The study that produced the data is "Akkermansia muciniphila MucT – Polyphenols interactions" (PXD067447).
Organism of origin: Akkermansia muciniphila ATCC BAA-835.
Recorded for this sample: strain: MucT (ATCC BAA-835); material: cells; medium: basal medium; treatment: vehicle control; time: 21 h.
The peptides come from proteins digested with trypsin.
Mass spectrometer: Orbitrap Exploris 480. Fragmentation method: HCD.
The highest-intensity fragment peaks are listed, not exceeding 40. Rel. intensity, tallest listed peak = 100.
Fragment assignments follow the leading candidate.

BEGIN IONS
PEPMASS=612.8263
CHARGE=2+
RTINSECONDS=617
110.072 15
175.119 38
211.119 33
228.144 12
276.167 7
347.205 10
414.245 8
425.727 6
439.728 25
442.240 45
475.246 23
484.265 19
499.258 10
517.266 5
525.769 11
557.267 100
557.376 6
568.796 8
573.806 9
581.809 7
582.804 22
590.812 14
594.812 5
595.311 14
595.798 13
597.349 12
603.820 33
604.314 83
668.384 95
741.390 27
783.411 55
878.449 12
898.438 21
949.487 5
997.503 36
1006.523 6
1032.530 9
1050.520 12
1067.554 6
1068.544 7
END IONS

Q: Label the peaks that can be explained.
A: {"175.119": "y1", "276.167": "y2", "347.205": "y3", "484.265": "y4", "597.349": "y5", "668.384": "y6", "783.411": "y7", "898.438": "y8", "997.503": "y9", "499.258": "y9^2", "228.144": "b2", "442.240": "b4", "557.267": "b5", "741.390": "b7", "878.449": "b8", "439.728": "b8^2", "949.487": "b9", "475.246": "b9^2", "525.769": "b10^2", "568.796": "y10-NH3^2", "211.119": "b2-NH3", "1032.530": "b10-H2O", "414.245": "a4", "603.820": "parent-H2O^2", "604.314": "parent-NH3^2", "110.072": "Imm-H"}

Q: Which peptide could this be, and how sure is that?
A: ARVDDALHATR (99%)

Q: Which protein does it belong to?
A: Chaperonin GroEL (groEL, B2UKV8), residues 393 to 403.

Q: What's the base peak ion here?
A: m/z 557.267 represents b5, namely the first 5 residues (ARVDD), charge 1+.

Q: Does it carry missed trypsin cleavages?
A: 1 found, after R2.

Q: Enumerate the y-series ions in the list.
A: y1, y2, y3, y4, y5, y6, y7, y8 and y9.